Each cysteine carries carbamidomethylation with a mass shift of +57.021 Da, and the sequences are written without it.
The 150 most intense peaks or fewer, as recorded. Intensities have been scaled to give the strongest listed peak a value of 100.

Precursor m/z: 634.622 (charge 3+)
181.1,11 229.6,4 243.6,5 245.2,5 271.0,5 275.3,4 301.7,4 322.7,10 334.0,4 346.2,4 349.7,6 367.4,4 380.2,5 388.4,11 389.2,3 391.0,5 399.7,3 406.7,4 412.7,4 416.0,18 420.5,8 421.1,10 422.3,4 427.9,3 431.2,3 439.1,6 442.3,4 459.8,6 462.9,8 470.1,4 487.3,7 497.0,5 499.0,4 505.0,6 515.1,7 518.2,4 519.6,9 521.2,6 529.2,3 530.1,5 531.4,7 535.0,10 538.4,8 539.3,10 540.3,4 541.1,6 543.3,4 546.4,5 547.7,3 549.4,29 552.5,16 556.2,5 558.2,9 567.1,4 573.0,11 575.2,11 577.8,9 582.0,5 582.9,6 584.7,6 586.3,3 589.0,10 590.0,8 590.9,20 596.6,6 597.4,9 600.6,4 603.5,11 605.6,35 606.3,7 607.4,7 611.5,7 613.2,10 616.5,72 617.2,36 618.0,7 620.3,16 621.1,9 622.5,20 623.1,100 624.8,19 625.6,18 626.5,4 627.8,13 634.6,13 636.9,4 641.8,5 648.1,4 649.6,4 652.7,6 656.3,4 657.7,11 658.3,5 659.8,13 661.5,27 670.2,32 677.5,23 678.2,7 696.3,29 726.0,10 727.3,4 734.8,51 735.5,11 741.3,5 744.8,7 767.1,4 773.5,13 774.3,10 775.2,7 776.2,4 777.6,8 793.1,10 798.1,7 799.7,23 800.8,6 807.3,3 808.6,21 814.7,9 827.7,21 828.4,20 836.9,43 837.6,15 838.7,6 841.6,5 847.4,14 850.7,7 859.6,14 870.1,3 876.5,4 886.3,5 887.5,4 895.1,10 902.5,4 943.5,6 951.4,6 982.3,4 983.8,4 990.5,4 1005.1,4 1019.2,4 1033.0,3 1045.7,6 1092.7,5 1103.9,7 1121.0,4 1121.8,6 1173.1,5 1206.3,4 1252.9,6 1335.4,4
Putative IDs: {"DNGFEETKNGNFQM(+15.99)VR": 0.99}
PTMs: oxidation on M14 | Chemical formula: C79H120N24O29S | Theoretical neutral mass: 1900.8374 Da | Protein match: Putative enzyme in amino acid metabolism (C8U37_101173, A0A2T5IR93) | Location: 29-44 | Organism: Trichococcus patagoniensis | Order not shown by the fragments: D1-N2, T7-N11, V15-R16
Matched peaks: 421.1: y3, 549.4: y4, 696.3: y5, 605.6: y10^2, 670.2: y11^2, 734.8: y12^2, 808.6: y13^2, 836.9: y14^2, 677.5: b12^2, 814.7: b14^2, 661.5: y11-H2O^2, 726.0: y12-H2O^2

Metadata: Derived from Trichococcus patagoniensis. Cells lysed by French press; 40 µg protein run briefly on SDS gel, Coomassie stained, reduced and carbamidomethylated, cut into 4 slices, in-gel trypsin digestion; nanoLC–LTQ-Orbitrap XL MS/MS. Conditions of this sample: strain: DSM 18806T; material: cells; treatment: growth at 30 °C; extract: French press lysate, in-gel tryptic digest; fraction: gel slice d. For digestion, trypsin was used. The fragmentation method was CID. Fragment tolerance: 0.5 m/z.